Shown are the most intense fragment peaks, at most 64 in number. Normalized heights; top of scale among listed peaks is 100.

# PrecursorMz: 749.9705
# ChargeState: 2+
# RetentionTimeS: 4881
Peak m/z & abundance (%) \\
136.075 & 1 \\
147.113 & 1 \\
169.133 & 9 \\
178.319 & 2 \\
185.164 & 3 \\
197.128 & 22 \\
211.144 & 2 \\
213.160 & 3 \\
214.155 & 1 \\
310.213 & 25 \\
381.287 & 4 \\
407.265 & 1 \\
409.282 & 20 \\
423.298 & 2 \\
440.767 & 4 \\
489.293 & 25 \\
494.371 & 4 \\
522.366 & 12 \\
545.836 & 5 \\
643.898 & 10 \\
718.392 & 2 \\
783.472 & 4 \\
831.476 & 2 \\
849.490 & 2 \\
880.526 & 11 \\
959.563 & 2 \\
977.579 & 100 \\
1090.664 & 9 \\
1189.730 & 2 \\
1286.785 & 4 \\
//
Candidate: VLPVLPPPAANGLLK, probability 99%
Calculated mass: 1497.9283 Da
Precursor mass error: -1.2 ppm
Intensity explained: 96%
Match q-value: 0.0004
Precursor neutral mass: 1497.926 Da
Fragment annotation:
977.579	y10
489.293	y10^2
310.213	b3
197.128	int(PV)
409.282	b4
522.366	b5
880.526	y9
643.898	y13^2
169.133	int(PV-CO)
1090.664	y11
545.836	y11^2
494.371	a5
440.767	y9^2
783.472	y8
1286.785	y13
381.287	a4
185.164	a2
213.160	b2
423.298	int(LPVL)
1189.730	y12
211.144	int(LP)
407.265	int(PVLP)
147.113	y1

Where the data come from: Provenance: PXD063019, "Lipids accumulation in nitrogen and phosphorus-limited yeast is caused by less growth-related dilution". The study covers Yarrowia lipolytica and Rhodotorula toruloides. Experimental condition: strain: IFO0880; material: cells; method: label-free data-dependent acquisition, Orbitrap Fusion Lumos. Cleavage enzyme: trypsin. Dissociation method: HCD.